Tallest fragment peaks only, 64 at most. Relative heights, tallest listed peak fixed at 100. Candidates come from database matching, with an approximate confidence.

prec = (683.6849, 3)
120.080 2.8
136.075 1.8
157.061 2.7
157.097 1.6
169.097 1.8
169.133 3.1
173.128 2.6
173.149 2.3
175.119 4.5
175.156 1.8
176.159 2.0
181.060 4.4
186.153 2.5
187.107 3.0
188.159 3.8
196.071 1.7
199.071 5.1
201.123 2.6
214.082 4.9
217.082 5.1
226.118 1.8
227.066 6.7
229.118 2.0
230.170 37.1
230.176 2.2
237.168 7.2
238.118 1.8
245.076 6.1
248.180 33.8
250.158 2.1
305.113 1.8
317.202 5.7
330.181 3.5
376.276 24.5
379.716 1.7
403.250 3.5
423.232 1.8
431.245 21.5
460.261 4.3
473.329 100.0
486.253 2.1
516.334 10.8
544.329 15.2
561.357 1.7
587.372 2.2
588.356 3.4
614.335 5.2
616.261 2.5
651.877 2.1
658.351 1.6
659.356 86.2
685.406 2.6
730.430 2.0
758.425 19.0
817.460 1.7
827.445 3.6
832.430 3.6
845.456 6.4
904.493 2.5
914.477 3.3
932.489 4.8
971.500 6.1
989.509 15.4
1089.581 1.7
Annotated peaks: internal GV = 157.097, internal VS-18 = 169.097, internal VS = 187.107, internal ID-28 = 201.123, internal ED-28 = 217.082, internal ED-18 = 227.066, internal ID = 229.118, tag ion = 230.170, y2(2+) = 237.168, internal ED = 245.076, b1 = 317.202, y1 = 376.276, a2 = 403.250, b2 = 431.245, y2 = 473.329, a3 = 516.334, b3 = 544.329, y3 = 588.356, b4 = 659.356, a5 = 730.430, b5 = 758.425, a6 = 817.460, b6-18 = 827.445, y5 = 832.430, b6 = 845.456, a7 = 904.493, b7-18 = 914.477, b7 = 932.489, b8-18 = 971.500, b8 = 989.509
What it could be:
1. (tmt)-SNIDVSSGVEDEDPK(tmt) 99%
PTMs: a TMT 6/10/11-plex tag on the N-terminus and a TMT 6/10/11-plex tag on K15; Molecular formula: C80[13C]8H143N19[15N]2O34; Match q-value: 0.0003; Protein: Membrane-associated phosphatidylinositol transfer protein 3 (Pitpnm3, M0RDK4); Neutral mass: 2048.033 Da

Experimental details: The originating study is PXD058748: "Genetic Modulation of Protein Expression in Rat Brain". Sample organism: Rattus norvegicus. Experimental condition: material: whole brain. Proteins were subjected to digestion with trypsin. The peptide ions were fragmented by HCD; the mass spectrometer was Orbitrap Fusion.